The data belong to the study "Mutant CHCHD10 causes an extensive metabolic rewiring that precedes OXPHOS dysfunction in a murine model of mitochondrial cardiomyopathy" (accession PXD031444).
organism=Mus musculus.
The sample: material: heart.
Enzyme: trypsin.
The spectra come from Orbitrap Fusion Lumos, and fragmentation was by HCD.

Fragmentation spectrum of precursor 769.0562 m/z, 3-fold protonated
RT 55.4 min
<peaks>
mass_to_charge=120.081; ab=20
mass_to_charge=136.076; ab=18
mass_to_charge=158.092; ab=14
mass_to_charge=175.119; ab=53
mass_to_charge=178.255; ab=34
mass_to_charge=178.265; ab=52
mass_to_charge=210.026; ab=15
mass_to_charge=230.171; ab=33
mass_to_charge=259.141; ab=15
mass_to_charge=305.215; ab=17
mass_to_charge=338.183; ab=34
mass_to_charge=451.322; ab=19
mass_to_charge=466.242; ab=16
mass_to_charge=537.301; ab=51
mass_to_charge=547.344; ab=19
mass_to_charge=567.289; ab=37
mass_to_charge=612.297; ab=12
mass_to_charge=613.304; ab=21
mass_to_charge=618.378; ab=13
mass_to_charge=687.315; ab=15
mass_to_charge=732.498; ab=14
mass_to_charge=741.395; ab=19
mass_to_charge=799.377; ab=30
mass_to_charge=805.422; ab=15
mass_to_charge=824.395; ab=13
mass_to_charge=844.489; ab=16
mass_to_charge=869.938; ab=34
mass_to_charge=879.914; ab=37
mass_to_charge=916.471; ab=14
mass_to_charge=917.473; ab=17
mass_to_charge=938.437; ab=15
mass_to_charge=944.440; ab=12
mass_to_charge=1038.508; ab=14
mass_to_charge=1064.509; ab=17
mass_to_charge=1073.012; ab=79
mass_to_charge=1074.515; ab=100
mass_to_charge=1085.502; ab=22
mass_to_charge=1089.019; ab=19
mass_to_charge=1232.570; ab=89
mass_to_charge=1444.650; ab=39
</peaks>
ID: (tmtpro)-LEASRPDFFNQEYQTR [near certain, 99%]
PTMs: a TMTpro tag on the N-terminus
Chemical formula: C96[13C]7H154N26[15N]2O32
Calculated mass: 2304.1459 Da
Precursor mass error: +0.4 ppm
Share of listed intensity explained: 51%
Backbone bonds with an ion: 11 of 15
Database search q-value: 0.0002
Peak labels:
175.119 y1+
567.289 y4+
824.395 y6+
938.437 y7+
1085.502 y8+
1232.570 y9+
1444.650 y11+
879.914 y14++
944.440 y15++
547.344 b2+
618.378 b3+
537.301 b7++
741.395 b10++
805.422 b11++
869.938 b12++
158.092 y1-NH3+
259.141 y2-NH3+
844.489 b5-NH3+
120.081 immonium F
136.076 immonium Y
305.215 intact tag